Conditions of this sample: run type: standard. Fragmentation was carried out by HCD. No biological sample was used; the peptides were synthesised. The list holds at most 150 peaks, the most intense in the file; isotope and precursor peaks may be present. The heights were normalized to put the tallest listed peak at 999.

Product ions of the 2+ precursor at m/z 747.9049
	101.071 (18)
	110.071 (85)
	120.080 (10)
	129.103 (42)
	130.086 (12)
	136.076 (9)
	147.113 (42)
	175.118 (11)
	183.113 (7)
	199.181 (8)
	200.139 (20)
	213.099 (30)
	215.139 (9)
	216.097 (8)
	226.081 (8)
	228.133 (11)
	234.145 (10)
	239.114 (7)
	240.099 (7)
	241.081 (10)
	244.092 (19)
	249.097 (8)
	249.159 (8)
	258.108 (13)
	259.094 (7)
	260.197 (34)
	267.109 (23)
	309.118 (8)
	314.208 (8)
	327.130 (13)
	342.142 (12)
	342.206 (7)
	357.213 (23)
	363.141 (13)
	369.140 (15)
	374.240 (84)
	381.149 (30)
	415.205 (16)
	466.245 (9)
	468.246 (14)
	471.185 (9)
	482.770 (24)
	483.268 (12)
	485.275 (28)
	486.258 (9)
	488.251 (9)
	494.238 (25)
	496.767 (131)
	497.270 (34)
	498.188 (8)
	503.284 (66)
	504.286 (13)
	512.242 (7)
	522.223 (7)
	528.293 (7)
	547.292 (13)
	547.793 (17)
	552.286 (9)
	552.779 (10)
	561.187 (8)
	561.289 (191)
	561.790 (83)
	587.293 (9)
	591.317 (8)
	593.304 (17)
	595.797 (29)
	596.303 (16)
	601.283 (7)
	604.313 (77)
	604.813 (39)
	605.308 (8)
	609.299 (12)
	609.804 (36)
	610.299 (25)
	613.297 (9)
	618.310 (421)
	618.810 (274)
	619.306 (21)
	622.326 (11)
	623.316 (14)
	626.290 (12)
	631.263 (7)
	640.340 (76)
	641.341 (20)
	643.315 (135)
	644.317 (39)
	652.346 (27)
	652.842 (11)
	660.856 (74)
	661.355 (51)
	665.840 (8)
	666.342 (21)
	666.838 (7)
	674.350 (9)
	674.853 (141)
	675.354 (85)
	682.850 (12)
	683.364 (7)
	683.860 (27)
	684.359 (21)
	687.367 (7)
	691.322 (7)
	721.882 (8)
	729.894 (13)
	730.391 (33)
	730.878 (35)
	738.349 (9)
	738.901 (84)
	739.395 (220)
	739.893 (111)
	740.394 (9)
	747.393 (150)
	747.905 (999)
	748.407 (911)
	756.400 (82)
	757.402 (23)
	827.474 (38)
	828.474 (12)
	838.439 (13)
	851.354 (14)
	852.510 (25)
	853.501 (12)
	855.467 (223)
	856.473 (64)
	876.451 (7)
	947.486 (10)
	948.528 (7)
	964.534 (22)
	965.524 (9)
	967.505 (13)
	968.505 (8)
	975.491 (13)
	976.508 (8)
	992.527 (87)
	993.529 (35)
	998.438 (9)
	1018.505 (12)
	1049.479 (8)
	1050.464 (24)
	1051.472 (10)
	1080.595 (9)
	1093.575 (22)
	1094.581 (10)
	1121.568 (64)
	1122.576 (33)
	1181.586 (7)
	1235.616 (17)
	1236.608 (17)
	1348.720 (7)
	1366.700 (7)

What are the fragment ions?
110.071: immonium H
129.103: y1-H2O
130.086: y1-NH3
147.113: y1
200.139: internal-NL-CO
216.097: internal-EN-CO
226.081: internal-EN-H2O
228.133: internal-NL
239.114: internal-HE-CO
244.092: internal-EN
249.097: internal-HE-H2O
260.197: y2
267.109: internal-HE
357.213: y3-NH3
363.141: internal-HEN-H2O
374.240: y3
381.149: internal-HEN
415.205: b4
485.275: y4-H2O
486.258: y4-NH3
488.251: b9-NH3++
494.238: internal-HENL
496.767: b9++
497.270: b9++ 13C
503.284: y4
504.286: y4 13C
528.293: b5
552.286: b10-H2O++
552.779: b10-NH3++
561.289: b10++
561.790: b10++ 13C
609.299: b11-H2O++
609.804: b11-NH3++
618.310: b11++
618.810: b11++ 13C
619.306: b11++ 13C2
622.326: y5-H2O
623.316: y5-NH3
626.290: b6-NH3
640.340: y5
641.341: y5 13C
643.315: b6
644.317: b6 13C
665.840: b12-H2O++
666.342: b12-NH3++
666.838: b12-NH3++ 13C
674.853: b12++
675.354: b12++ 13C
738.901: p-H2O++
739.395: p-NH3++
739.893: p-NH3++ 13C
740.394: p-NH3++ 13C2
747.905: p++
748.407: p++ 13C
756.400: b7
757.402: b7 13C
827.474: a8
828.474: a8 13C
838.439: b8-NH3
855.467: b8
856.473: b8 13C
964.534: a9
975.491: b9-NH3
992.527: b9
993.529: b9 13C
1080.595: y9
1093.575: a10
1094.581: a10 13C
1121.568: b10
1122.576: b10 13C
1235.616: b11

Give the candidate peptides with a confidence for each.
NGSRLDIVHENLK
P(correct): 99%

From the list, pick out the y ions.
y1, y2, y3, y4, y5 and y9.

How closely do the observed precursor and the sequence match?
From the calculated m/z, 747.9048, an error of +0.1 ppm follows.